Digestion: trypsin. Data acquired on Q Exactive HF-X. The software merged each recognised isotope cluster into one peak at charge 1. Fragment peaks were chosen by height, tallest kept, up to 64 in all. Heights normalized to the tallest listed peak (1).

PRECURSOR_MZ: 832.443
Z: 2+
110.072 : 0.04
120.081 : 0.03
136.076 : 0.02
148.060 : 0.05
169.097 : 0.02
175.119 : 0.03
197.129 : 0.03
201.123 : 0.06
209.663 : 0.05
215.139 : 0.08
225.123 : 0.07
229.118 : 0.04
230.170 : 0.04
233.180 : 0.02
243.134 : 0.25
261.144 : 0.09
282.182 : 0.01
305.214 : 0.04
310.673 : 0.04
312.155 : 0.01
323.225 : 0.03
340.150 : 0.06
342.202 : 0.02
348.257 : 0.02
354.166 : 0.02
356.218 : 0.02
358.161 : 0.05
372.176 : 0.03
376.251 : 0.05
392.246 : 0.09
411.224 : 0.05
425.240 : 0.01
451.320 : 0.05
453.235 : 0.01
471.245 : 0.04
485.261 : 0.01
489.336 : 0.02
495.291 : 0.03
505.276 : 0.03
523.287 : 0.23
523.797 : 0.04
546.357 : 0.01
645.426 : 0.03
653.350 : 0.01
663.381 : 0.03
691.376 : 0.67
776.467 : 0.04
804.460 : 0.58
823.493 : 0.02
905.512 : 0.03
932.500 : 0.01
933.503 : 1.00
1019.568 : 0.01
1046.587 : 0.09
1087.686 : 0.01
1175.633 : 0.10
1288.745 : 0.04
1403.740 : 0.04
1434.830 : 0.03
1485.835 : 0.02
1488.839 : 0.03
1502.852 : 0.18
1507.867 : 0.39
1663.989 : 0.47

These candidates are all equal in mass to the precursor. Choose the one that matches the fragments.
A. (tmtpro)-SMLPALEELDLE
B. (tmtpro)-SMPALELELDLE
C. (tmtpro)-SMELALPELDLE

B
Count the b and y ions that match: 8 for A, 10 for B and 7 for C.

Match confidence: 99%
Peak identities: b6+ at 933.503, b4+ at 691.376, b5+ at 804.460, y2-H2O+ at 243.134, b2+ at 523.287, b8+ at 1175.633, b1+ at 392.246, y2+ at 261.144, b7+ at 1046.587, int. LD-CO at 201.123, int. PALE at 411.224, y1+ at 148.060, y3-H2O+ at 358.161, y4-H2O+ at 471.245, intact tag at 305.214, int. LD at 229.118, b10+ at 1403.740, a5+ at 776.467, b2-H2O+ at 505.276, a2+ at 495.291, a4+ at 663.381, int. ELE at 372.176, a6+ at 905.512, int. LEL at 356.218, int. PA at 169.097, int. LDL at 342.202, int. ELE-H2O at 354.166, int. PALELE at 653.350, int. PAL at 282.182, int. LELE at 485.261